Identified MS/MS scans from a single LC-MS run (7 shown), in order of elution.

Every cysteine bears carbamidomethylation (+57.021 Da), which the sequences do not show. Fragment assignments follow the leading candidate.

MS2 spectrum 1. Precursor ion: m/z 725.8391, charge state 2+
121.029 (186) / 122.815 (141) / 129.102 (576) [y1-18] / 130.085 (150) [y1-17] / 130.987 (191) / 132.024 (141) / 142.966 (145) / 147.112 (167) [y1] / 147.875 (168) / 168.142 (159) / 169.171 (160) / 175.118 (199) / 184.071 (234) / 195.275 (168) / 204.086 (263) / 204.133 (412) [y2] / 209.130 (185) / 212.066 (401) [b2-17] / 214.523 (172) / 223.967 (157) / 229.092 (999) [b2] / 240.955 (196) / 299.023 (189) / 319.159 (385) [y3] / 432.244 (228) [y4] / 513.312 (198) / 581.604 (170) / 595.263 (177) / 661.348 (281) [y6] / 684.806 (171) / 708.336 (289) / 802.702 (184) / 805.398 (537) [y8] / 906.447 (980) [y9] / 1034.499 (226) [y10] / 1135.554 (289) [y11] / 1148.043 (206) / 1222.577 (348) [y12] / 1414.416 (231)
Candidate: NNSTQTGSTQIDGK
ID confidence: 99%

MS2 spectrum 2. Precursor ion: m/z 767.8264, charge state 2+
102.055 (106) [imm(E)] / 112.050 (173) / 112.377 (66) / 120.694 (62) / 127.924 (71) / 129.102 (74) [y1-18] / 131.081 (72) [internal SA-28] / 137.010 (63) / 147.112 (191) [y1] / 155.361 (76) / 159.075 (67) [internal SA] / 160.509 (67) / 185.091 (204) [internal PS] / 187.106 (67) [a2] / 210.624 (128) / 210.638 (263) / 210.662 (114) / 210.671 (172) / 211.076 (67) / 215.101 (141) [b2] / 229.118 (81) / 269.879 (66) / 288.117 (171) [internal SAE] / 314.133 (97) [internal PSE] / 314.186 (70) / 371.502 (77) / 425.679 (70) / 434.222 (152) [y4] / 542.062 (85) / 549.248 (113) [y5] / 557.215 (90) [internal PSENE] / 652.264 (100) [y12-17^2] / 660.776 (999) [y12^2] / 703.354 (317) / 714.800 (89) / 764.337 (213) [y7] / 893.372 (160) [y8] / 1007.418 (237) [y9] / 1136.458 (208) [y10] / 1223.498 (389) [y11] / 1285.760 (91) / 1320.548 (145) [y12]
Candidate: VDPSENESQDSAEK
ID confidence: 99%

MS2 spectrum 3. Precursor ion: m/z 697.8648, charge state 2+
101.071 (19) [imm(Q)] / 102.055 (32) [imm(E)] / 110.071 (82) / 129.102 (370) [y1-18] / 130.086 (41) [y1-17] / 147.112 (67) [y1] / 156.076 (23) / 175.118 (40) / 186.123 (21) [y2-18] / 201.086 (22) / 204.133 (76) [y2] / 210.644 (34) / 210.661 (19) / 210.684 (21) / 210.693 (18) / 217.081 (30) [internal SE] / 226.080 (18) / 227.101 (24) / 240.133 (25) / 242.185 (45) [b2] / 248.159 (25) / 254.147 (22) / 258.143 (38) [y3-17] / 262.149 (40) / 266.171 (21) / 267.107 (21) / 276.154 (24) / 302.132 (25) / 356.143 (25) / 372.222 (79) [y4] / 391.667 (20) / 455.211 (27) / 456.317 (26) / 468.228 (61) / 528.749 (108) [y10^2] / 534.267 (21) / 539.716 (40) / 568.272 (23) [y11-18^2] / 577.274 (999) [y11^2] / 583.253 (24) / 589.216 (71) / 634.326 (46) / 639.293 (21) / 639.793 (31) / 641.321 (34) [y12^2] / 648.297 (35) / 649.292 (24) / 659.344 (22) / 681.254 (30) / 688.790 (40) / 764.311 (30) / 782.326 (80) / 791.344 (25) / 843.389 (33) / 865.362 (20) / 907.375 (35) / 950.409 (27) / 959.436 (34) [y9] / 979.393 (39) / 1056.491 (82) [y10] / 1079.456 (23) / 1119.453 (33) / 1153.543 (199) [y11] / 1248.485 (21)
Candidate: LKPPSENEQPAGK
ID confidence: 99%

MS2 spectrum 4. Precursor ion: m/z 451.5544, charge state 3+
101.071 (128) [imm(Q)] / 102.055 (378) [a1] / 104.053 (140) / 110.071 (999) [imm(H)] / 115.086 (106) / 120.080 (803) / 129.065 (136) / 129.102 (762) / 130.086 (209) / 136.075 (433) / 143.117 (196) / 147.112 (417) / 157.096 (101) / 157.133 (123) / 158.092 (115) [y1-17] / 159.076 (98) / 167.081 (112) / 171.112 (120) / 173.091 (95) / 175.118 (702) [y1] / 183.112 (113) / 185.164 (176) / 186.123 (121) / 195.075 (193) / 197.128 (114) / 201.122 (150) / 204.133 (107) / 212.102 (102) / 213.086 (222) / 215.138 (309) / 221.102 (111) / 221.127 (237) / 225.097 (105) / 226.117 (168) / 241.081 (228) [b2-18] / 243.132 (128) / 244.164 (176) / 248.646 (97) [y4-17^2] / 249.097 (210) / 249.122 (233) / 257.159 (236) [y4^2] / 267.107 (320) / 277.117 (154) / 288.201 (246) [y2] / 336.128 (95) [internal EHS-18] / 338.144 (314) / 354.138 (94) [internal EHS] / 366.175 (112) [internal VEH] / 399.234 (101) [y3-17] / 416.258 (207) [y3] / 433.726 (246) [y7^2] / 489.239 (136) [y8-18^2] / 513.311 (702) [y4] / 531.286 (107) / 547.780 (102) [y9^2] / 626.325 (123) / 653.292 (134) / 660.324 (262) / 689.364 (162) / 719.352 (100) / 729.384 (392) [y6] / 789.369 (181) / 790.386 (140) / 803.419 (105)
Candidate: EEVEHSEPQIR
ID confidence: 99%

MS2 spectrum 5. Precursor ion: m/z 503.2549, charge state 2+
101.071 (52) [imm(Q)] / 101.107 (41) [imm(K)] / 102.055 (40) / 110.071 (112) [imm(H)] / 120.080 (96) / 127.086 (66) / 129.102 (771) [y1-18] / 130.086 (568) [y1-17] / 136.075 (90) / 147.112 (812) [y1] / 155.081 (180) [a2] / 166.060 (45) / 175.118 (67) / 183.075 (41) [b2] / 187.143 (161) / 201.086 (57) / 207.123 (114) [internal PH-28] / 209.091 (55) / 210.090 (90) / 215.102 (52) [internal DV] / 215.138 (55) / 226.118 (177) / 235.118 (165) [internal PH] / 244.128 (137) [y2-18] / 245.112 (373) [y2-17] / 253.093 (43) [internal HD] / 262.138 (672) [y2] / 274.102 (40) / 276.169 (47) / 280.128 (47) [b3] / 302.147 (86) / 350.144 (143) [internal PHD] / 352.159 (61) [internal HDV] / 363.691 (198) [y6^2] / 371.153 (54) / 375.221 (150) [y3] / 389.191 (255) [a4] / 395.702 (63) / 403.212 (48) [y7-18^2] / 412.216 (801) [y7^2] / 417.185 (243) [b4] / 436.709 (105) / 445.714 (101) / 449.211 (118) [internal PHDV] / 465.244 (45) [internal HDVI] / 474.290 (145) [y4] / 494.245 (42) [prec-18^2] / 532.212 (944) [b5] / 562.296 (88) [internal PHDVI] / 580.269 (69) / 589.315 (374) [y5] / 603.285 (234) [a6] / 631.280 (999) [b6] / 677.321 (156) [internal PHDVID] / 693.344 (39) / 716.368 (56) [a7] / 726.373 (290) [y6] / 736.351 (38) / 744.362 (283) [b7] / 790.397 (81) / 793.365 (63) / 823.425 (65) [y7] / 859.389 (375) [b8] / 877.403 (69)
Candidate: [-17.0265]-QAPHDVIDK
ID confidence: 99%

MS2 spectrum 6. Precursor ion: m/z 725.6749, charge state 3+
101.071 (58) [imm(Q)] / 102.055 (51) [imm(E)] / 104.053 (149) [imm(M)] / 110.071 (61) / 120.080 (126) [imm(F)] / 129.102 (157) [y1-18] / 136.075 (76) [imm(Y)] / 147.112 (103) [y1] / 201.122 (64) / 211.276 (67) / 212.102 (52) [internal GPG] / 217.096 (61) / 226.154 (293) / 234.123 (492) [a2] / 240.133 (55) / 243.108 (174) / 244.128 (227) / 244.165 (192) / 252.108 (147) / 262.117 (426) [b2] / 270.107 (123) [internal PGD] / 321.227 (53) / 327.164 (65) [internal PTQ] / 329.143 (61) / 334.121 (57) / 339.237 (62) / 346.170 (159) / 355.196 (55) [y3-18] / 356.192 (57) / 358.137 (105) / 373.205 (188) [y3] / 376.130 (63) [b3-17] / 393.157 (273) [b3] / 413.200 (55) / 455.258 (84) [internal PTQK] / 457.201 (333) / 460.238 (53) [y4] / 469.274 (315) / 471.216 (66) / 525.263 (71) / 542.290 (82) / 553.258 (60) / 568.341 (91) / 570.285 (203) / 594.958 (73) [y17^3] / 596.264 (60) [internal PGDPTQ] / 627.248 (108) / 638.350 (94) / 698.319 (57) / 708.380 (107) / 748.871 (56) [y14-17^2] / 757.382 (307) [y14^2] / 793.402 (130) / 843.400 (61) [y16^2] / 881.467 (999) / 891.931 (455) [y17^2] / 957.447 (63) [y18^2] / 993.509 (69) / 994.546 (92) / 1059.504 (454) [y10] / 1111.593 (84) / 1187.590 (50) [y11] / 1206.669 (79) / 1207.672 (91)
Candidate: NFMPGDPTQKPGPGQYSPEK
ID confidence: 85%

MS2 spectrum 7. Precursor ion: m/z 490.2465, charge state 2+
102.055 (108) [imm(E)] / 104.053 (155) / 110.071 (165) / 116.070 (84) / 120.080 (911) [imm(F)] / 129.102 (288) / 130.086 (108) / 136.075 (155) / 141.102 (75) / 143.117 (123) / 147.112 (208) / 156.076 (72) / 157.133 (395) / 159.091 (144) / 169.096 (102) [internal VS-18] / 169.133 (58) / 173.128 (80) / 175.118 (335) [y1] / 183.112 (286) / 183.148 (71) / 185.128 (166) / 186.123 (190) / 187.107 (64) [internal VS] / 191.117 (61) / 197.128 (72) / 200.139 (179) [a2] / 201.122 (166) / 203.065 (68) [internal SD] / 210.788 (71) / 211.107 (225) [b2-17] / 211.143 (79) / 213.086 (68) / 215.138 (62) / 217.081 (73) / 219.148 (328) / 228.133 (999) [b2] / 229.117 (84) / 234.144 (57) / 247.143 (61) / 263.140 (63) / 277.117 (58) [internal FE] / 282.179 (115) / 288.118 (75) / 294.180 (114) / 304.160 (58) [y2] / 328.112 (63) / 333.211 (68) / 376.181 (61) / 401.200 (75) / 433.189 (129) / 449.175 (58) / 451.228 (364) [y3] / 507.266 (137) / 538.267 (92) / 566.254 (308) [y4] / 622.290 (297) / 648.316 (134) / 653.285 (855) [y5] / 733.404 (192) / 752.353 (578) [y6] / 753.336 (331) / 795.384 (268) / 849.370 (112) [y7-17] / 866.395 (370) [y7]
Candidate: LNVSDFER
ID confidence: 99%

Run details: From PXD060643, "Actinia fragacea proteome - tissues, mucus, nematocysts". Taxon: Actinia fragacea. The sample: extract: SDT buffer protein extract, trypsin digest. Peptides were generated by digestion with trypsin. Instrument | Q Exactive HF.